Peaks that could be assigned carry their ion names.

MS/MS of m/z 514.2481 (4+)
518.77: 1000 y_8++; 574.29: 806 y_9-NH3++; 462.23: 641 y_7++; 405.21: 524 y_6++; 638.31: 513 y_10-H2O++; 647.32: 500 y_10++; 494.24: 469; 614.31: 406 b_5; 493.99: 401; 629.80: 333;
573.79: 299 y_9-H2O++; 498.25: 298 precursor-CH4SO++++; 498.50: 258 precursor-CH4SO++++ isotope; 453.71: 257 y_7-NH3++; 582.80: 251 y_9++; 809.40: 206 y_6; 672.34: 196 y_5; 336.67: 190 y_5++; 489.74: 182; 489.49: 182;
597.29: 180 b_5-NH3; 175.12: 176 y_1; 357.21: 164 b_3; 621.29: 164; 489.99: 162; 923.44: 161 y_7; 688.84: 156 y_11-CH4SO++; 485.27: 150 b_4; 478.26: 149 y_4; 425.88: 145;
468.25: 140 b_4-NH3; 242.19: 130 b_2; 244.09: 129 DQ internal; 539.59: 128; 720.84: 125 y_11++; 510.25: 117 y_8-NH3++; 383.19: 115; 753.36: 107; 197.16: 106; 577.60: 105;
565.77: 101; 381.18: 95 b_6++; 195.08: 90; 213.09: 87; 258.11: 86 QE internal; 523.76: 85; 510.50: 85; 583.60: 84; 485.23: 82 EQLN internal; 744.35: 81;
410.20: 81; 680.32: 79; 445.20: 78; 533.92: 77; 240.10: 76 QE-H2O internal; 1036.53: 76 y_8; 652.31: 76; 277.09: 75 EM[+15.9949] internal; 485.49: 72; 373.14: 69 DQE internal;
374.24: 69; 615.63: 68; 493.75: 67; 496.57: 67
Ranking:
- KLDQEM[+15.9949]EQLNHH[+57.0215]TTTR [0.90]
Modifications: oxidation on M6 and carbamidomethylation on H12
Chemical formula: C83H136N28O31S
Calculated monoisotopic mass: 2052.9647 Da
Precursor error: -0.7 ppm
Backbone bonds with an ion: 12 of 15
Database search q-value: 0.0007
Protein: DNA repair protein RAD50 (RAD50, Q92878)
Taxon: Homo sapiens
Observed mass: 2052.963 Da
Order not fixed by the main ion series: K1-L2

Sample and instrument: The analysed material came from Homo sapiens. Sample conditions: material: purified recombinant MRN complex with ATM and DNA; strain: Expi293F (expression host); treatment: BS3 crosslinking with 80 bp dsDNA, ATP and ATM; extract: in-gel trypsin digest. Digested with trypsin. The instrument was Orbitrap Exploris 480. The peak lists were processed by MaxQuant, which moves fragments of known charge to their 1+ m/z.